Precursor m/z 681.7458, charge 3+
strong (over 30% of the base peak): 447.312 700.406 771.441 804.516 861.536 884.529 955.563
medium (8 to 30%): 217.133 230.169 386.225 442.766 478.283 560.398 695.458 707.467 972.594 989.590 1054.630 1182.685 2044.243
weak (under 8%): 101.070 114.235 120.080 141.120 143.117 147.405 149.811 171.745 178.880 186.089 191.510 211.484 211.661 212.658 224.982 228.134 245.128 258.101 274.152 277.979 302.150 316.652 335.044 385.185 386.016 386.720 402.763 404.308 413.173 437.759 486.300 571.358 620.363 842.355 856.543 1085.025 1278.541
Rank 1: [+229.1629]-VEIEAIAVQGPFIK[+229.1629]A - 0.99
PTMs: a TMT 6/10/11-plex tag on the N-terminus and a TMT 6/10/11-plex tag on K14
Chemical formula: C90[13C]8H161N19[15N]2O25
Calculated monoisotopic mass: 2042.2182 Da
Precursor mass error: -1.3 ppm
Cleavages seen: 11 of 14
Taxon: Mus musculus
Measured neutral mass: 2042.216 Da
Ions assigned: y6 (861.536), b5 (771.441), b7 (955.563), y5 (804.516), b6 (884.529), y2 (447.312), b4 (700.406), y7 (989.590), b8 (1054.630), y3 (560.398), b9 (1182.685), whole tag (230.169), y4 (707.467), internal PF-CO (217.133), Q immonium (101.070), F immonium (120.080), internal VQ (228.134), internal PF (245.128), b3 (571.358), y5^2 (402.763), internal GPF (302.150)

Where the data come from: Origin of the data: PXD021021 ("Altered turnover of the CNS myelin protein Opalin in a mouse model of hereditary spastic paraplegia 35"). Sample origin: Mus musculus. Conditions of this sample: material: brain myelin; mixed conditions: wild type and FA2H knockout at 6, 13 and 17 months. The peptides come from proteins digested with trypsin. Recorded on LTQ Orbitrap Velos. The peak lists were processed by MaxQuant, which moves fragments of known charge to their 1+ m/z.